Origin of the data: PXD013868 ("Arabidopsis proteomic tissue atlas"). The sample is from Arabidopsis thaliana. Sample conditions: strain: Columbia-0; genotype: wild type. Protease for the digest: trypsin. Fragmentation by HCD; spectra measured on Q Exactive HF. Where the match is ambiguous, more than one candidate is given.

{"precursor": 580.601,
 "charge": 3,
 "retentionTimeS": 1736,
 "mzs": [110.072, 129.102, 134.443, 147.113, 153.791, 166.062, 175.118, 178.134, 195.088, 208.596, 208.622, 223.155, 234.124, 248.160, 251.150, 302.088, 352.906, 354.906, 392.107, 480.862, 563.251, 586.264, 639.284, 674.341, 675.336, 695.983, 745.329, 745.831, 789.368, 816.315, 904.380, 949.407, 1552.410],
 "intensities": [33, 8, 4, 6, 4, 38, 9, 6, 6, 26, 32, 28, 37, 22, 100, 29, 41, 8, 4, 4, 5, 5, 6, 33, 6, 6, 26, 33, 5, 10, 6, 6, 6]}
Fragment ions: y1 147.113, y2 248.160, y6 674.341, y7 789.368, y8 904.380, y11 2+ 639.284, y13 2+ 745.329, b2 251.150, y1-H2O 129.102, a2 223.155, internal PDMNK 586.264, imm H 110.072, y13 2+ M+1 745.831
Rank 1: LHPDMNKDDPEAETK
Posterior probability: 99%
PTMs: none
Elemental formula: C72H114N20O28S
Theoretical neutral mass: 1738.7832 Da
Intensity explained: 52%
Bond coverage: 7 of 14
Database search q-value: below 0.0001
Neutral mass: 1738.781 Da